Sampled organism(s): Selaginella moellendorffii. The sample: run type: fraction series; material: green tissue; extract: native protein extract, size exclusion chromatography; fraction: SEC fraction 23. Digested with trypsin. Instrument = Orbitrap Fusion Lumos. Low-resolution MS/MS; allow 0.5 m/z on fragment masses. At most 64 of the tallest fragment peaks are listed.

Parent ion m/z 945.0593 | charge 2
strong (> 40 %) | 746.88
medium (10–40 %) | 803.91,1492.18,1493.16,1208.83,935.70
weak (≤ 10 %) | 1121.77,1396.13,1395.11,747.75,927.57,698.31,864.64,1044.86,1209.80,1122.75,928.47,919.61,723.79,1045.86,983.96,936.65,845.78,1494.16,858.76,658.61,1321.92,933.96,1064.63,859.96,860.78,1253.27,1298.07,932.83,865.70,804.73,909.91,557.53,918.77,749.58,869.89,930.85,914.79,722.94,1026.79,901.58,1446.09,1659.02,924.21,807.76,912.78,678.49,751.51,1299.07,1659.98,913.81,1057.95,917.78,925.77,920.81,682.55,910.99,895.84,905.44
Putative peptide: VAINPPPGVSVSITPSILK (0.99)
Elemental formula: C87H149N21O25 | Calculated mass: 1888.1033 Da | Precursor error: +0.4 ppm | Matched intensity: 56% | Observed mass: 1888.104 Da
Fragment assignments: y5 557.53, y6 658.61, y8 858.76, y10 1044.86, y13 1298.07, y14 1395.11, y14^2 698.31, y15 1492.18, y15^2 746.88, y16^2 803.91, y18^2 895.84, b9 845.78, b10 932.83, y10-H2O 1026.79, b10-H2O 914.79, y10 13C 1045.86, y13 13C 1299.07, y14 13C 1396.13, y15 13C 1493.16